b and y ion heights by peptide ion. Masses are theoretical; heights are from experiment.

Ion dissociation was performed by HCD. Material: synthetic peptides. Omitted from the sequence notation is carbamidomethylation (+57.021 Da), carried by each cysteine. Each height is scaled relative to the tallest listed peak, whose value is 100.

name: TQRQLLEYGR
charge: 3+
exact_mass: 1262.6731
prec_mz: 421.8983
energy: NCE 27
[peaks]
175.119 / 6 [y1]
198.106 / 2 [y3++]
230.114 / 4 [b2]
232.140 / 12 [y2]
257.640 / 13 [b4++]
314.182 / 14 [b5++]
319.169 / 2 [y5++]
370.724 / 2 [b6++]
386.215 / 5 [b3]
395.204 / 53 [y3]
514.273 / 26 [b4]
517.791 / 30 [y8++]
524.246 / 100 [y4]
581.820 / 19 [y9++]
627.357 / 42 [b5]
637.330 / 32 [y5]
740.441 / 7 [b6]
750.414 / 2 [y6]
869.484 / 2 [b7]

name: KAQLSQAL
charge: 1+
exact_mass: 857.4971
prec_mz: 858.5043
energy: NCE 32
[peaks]
200.139 / 21 [b2]
328.198 / 81 [b3]
331.198 / 9 [y3]
418.230 / 11 [y4]
441.282 / 100 [b4]
528.314 / 55 [b5]
656.373 / 61 [b6]
659.372 / 12 [y6]
727.410 / 67 [b7]

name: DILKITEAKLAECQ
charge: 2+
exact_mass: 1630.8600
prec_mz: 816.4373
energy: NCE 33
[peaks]
147.076 / 20 [y1]
229.118 / 100 [b2]
307.107 / 33 [y2]
342.202 / 36 [b3]
436.150 / 7 [y3]
470.297 / 13 [b4]
507.187 / 4 [y4]
563.348 / 5 [b10++]
583.381 / 46 [b5]
598.866 / 3 [b11++]
620.271 / 5 [y5]
645.840 / 20 [y11++]
663.387 / 4 [b12++]
684.429 / 9 [b6]
702.382 / 9 [y12++]
743.403 / 14 [b13++]
748.366 / 17 [y6]
758.924 / 2 [y13++]
813.472 / 6 [b7]
819.403 / 20 [y7]
884.509 / 12 [b8]
948.445 / 10 [y8]
1012.604 / 7 [b9]
1049.493 / 41 [y9]
1125.688 / 6 [b10]
1162.577 / 24 [y10]
1196.725 / 5 [b11]
1290.672 / 10 [y11]
1325.767 / 4 [b12]
1403.756 / 1 [y12]

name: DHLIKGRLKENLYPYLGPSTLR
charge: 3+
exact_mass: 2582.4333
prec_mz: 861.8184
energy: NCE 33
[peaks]
175.119 / 9 [y1]
253.093 / 95 [b2]
288.203 / 2 [y2]
366.177 / 67 [b3]
479.261 / 10 [b4]
502.282 / 9 [y9++]
531.333 / 3 [b9++]
573.336 / 10 [y5]
583.814 / 2 [y10++]
595.854 / 3 [b10++]
630.357 / 32 [y6]
652.875 / 7 [b11++]
709.417 / 13 [b12++]
743.441 / 20 [y7]
790.949 / 28 [b13++]
820.479 / 1 [b7]
839.475 / 3 [b14++]
906.504 / 13 [y8]
921.007 / 2 [b15++]
933.563 / 1 [b8]
960.539 / 2 [y16++]
977.549 / 2 [b16++]
989.049 / 9 [y17++]
1003.557 / 100 [y9]
1053.097 / 16 [y18++]
1109.639 / 19 [y19++]
1166.181 / 15 [y20++]
1190.700 / 1 [b10]
1279.704 / 2 [y11]
1393.747 / 1 [y12]

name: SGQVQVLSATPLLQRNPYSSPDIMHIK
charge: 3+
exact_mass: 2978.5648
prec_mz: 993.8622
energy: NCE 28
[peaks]
145.061 / 8 [b2]
147.113 / 6 [y1]
260.197 / 8 [y2]
273.119 / 57 [b3]
372.188 / 31 [b4]
397.256 / 20 [y3]
500.246 / 16 [b5]
528.296 / 12 [y4]
599.315 / 24 [b6]
641.380 / 24 [y5]
712.399 / 6 [b7]
779.396 / 8 [y13++]
853.460 / 14 [y7]
899.967 / 6 [y15++]
940.492 / 12 [y8]
1005.035 / 49 [y17++]
1027.524 / 12 [y9]
1055.559 / 39 [y18++]
1091.078 / 35 [y19++]
1134.594 / 76 [y20++]
1191.136 / 100 [y21++]
1240.670 / 57 [y22++]
1287.640 / 10 [y11]
1304.699 / 35 [y23++]

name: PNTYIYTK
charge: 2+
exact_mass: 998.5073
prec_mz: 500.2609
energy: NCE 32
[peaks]
147.113 / 51 [y1]
212.103 / 65 [b2]
248.160 / 60 [y2]
313.151 / 32 [b3]
411.224 / 86 [y3]
476.214 / 16 [b4]
524.308 / 44 [y4]
589.298 / 12 [b5]
687.371 / 36 [y5]
788.419 / 71 [y6]
902.462 / 100 [y7]

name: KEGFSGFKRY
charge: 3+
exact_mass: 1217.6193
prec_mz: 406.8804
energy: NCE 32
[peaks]
182.081 / 6 [y1]
233.642 / 6 [y3++]
258.145 / 6 [b2]
307.176 / 35 [y4++]
315.166 / 7 [b3]
335.687 / 47 [y5++]
338.182 / 49 [y2]
379.203 / 100 [y6++]
452.737 / 33 [y7++]
462.235 / 7 [b4]
466.277 / 79 [y3]
481.248 / 76 [y8++]
545.769 / 54 [y9++]
606.288 / 5 [b6]
613.346 / 32 [y4]
670.367 / 69 [y5]
757.399 / 92 [y6]
904.468 / 11 [y7]
961.489 / 7 [y8]

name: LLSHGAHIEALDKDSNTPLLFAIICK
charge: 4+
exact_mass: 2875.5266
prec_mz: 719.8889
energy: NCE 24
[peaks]
227.175 / 18 [b2]
307.143 / 27 [y2]
376.212 / 9 [y6++]
420.228 / 27 [y3]
479.759 / 9 [b9++]
533.312 / 27 [y4]
537.823 / 55 [y9++]
601.639 / 18 [b17+++]
604.349 / 55 [y5]
633.990 / 36 [b18+++]
671.685 / 64 [b19+++]
709.380 / 64 [b20+++]
716.384 / 36 [b7]
751.417 / 100 [y6]
758.402 / 18 [b21+++]
782.081 / 18 [b22+++]
851.431 / 18 [b16++]
864.501 / 45 [y7]
884.127 / 27 [y24+++]
901.955 / 55 [b17++]
921.821 / 9 [y25+++]
1007.024 / 27 [b19++]
1063.566 / 18 [b20++]
1074.638 / 36 [y9]

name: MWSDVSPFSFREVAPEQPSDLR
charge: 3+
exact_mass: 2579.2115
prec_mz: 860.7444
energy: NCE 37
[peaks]
175.119 / 23 [y1]
288.203 / 100 [y2]
318.127 / 17 [b2]
405.159 / 3 [b3]
520.186 / 4 [b4]
587.315 / 9 [y5]
715.373 / 11 [y6]
937.973 / 19 [y16++]
941.469 / 20 [y8]
981.489 / 25 [y17++]
1012.506 / 9 [y9]
1031.024 / 25 [y18++]
1088.537 / 6 [y19++]
1111.574 / 5 [y10]
1132.053 / 24 [y20++]
1240.617 / 4 [y11]

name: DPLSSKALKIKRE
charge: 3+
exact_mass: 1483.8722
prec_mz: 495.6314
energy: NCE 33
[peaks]
148.060 / 3 [y1]
213.087 / 19 [b2]
273.174 / 1 [y4++]
304.162 / 4 [y2]
326.171 / 6 [b3]
337.221 / 3 [y5++]
393.763 / 2 [y6++]
413.203 / 2 [b4]
429.282 / 4 [y7++]
432.257 / 12 [y3]
493.329 / 10 [y8++]
536.846 / 19 [y9++]
545.341 / 20 [y4]
580.362 / 100 [y10++]
636.904 / 60 [y11++]
669.417 / 1 [b12++]
673.436 / 15 [y5]
685.430 / 4 [y12++]
786.520 / 9 [y6]
857.557 / 15 [y7]
985.652 / 2 [y8]

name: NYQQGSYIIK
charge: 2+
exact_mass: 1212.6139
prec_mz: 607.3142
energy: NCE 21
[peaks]
147.113 / 27 [y1]
260.197 / 19 [y2]
278.114 / 73 [b2]
373.281 / 8 [y3]
406.172 / 46 [b3]
468.761 / 58 [y8++]
534.231 / 23 [b4]
536.344 / 8 [y4]
550.293 / 46 [y9++]
623.376 / 8 [y5]
680.398 / 69 [y6]
808.456 / 85 [y7]
936.515 / 100 [y8]
954.432 / 8 [b8]
1067.516 / 12 [b9]

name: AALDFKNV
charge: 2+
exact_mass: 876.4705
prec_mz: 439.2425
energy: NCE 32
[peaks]
118.086 / 30 [y1]
143.081 / 100 [b2]
232.129 / 23 [y2]
256.166 / 11 [b3]
360.224 / 60 [y3]
371.193 / 17 [b4]
507.293 / 75 [y4]
622.320 / 93 [y5]
735.404 / 34 [y6]
760.399 / 9 [b7]
806.441 / 8 [y7]